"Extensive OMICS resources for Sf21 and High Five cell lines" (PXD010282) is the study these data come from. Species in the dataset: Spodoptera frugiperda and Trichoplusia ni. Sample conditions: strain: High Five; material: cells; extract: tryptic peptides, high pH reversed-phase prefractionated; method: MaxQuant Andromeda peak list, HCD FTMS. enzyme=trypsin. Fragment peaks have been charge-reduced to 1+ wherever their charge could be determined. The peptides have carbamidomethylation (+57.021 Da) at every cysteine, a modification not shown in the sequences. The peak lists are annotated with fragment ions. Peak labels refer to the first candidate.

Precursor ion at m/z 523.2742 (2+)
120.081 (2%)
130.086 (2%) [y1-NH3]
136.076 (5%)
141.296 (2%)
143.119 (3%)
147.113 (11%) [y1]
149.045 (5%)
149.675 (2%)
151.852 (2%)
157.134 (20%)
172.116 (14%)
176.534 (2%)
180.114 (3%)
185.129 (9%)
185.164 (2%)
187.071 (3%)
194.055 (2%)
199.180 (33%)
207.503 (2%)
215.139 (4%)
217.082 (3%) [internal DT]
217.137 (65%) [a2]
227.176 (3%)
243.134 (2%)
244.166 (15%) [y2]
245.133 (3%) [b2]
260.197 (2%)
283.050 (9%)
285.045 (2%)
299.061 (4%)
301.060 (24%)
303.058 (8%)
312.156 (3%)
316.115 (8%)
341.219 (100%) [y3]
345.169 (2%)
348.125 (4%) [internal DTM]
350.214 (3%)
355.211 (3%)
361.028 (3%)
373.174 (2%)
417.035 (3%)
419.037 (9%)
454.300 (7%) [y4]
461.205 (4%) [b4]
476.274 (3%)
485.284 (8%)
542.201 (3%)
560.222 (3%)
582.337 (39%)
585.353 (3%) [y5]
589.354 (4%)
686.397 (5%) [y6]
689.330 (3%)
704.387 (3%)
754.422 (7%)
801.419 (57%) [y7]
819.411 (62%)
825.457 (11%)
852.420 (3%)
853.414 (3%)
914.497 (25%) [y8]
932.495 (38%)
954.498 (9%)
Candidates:
#1 MLDTMLPPK, 99%
Mods: none | Monoisotopic mass: 1044.5348 Da | Precursor mass error: -0.9 ppm | Cleavages seen: 8 of 8 | Precursor neutral mass: 1044.534 Da | Order taken from the database: none